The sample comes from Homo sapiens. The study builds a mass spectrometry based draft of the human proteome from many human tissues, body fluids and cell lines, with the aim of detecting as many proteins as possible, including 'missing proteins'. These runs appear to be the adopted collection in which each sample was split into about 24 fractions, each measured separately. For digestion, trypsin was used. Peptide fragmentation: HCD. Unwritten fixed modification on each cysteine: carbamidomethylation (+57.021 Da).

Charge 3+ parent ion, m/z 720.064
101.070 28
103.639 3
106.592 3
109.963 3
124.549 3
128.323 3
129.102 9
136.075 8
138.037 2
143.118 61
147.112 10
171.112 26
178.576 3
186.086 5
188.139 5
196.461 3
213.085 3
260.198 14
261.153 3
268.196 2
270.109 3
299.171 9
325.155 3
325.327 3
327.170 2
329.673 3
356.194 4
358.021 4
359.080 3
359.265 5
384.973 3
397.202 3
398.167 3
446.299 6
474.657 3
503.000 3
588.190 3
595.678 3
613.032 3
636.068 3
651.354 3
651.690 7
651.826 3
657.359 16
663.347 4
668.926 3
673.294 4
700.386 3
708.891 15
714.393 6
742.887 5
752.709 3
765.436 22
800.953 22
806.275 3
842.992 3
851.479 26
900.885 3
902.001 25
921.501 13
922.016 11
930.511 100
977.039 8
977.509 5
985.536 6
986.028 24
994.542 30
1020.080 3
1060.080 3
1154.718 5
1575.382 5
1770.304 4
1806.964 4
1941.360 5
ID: GLQGTTALSRQAGQETLSVLK
Confidence in the match: 99%
Molecular formula: C91H160N28O32; Backbone bonds with an ion: 12 of 20; Source protein: Methyltransferase HEMK2 (HEMK2, Q9Y5N5); Position in protein: 190-210; Precursor neutral mass: 2157.170 Da; Order taken from the database: G1-L2, S9-R10, Q11-L17
Fragment annotation:
  101.070 imm. Q
  129.102 y1-H2O+
  143.118 a2+
  147.112 y1+
  171.112 b2+
  186.086 QG internal
  260.198 y2+
  299.171 b3+
  356.194 b4+
  359.265 y3+
  446.299 y4+
  700.386 y13-NH3++
  708.891 y13++
  714.393 precursor-NH3+++
  765.436 y14++
  800.953 y15++
  851.479 y16++
  902.001 y17++
  921.501 y18-H2O++
  930.511 y18++
  985.536 b10+
  986.028 y19-NH3++
  994.542 y19++